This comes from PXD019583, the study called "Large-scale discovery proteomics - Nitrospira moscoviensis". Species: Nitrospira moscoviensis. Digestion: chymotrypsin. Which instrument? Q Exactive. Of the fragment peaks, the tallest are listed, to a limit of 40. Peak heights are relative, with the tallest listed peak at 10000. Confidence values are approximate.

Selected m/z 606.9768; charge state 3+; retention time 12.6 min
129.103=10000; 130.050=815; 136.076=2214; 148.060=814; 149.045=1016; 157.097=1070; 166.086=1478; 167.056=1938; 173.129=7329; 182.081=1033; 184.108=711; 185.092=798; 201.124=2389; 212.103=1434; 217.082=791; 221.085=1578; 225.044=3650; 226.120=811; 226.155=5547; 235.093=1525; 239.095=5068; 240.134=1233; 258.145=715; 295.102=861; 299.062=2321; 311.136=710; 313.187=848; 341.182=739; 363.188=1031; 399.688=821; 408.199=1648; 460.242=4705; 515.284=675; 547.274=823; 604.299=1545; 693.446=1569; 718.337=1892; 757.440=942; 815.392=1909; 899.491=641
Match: SLGTKIDTTSPNGSPKSE (confident, 99%)
Chemical formula: C75H127N21O31
Theoretical neutral mass: 1817.9007 Da
Error: +4.3 ppm
Matched intensity: 54%
Source protein: DNA-directed RNA polymerase subunit alpha (rpoA, A0A0K2G9L2)
Order not fixed by the main ion series: S1-L2, T4-S10
Fragment matches: 130.050 -> y1-H2O; 148.060 -> y1; 157.097 -> internal SP-CO; 173.129 -> a2; 184.108 -> internal PN-CO; 185.092 -> internal SP; 201.124 -> b2; 212.103 -> internal PN; 217.082 -> y2-H2O; 226.155 -> internal PK; 235.093 -> y2; 240.134 -> b3-H2O; 258.145 -> b3; 313.187 -> internal SPK; 341.182 -> b4-H2O; 363.188 -> y3; 399.688 -> y8-NH3^2; 408.199 -> y8^2; 460.242 -> y4; 547.274 -> y5; 604.299 -> y6; 718.337 -> y7; 815.392 -> y8; 899.491 -> b9-H2O